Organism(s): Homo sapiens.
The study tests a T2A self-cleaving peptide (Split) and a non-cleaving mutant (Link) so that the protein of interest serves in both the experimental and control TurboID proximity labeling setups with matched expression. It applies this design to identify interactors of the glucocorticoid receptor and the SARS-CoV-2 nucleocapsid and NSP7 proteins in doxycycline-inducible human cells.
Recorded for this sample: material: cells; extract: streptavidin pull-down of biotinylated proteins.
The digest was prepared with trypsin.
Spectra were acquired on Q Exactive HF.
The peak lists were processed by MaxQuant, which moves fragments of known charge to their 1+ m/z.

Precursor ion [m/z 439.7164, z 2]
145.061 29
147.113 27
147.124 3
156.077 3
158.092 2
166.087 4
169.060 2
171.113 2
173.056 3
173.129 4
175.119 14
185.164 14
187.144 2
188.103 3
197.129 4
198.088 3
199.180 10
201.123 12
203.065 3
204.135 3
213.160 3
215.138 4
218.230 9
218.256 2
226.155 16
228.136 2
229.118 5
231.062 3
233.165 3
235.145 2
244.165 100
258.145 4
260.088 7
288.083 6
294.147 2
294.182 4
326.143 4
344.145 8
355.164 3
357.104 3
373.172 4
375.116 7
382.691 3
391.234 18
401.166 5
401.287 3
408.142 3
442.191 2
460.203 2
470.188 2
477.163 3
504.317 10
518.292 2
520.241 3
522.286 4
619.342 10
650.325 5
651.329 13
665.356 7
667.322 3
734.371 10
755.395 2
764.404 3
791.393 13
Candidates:
#1 SGDDLFPK 99%
Mods: none | Molecular formula: C39H59N9O14 | Theoretical neutral mass: 877.4181 Da | Precursor error: +0.1 ppm | Share of listed intensity explained: 62% | Cleavages seen: 7 of 7 | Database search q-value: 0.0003 | Protein match: Aldo-keto reductase family 1 member B10 (AKR1B10, O60218) | Residues: 118-125 | Protein's organism: Homo sapiens | Measured neutral mass: 877.418 Da
Matched peaks: 244.17 y2 | 145.06 b2 | 147.11 y1 | 391.23 y3 | 226.16 y2-H2O | 791.39 y7 | 201.12 int(DL-CO) | 504.32 y4 | 734.37 y6 | 619.34 y5 | 344.15 int(DDL) | 260.09 b3 | 375.12 b4 | 288.08 int(GDD) | 229.12 int(DL) | 401.17 int(GDDL) | 357.10 b4-H2O | 173.06 int(GD) | 203.07 int(DD-CO) | 231.06 int(DD) | 470.19 b5-H2O